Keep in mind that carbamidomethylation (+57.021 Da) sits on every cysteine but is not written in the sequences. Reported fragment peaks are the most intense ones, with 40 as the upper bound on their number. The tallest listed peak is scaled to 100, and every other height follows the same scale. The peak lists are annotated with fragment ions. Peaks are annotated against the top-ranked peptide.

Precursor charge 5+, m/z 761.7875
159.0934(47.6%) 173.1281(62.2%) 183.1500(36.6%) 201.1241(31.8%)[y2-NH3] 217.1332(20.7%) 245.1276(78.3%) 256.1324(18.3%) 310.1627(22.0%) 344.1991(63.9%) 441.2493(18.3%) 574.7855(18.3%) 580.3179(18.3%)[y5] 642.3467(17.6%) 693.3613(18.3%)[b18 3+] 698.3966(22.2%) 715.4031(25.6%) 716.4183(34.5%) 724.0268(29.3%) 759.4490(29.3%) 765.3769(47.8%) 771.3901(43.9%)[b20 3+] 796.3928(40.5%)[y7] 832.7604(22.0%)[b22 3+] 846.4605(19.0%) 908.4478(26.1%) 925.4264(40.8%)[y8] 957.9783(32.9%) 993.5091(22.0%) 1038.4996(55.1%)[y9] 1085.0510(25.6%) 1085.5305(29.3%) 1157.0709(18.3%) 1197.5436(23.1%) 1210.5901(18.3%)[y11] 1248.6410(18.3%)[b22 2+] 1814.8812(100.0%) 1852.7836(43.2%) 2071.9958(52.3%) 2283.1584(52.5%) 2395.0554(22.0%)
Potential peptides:
* HVEELIDRSPSHLHPMAQFSIAVTALESESQFAK: 60%

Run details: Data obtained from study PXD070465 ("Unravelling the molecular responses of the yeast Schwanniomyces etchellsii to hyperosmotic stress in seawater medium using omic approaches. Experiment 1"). enzyme=trypsin. The data come from TripleTOF 6600+.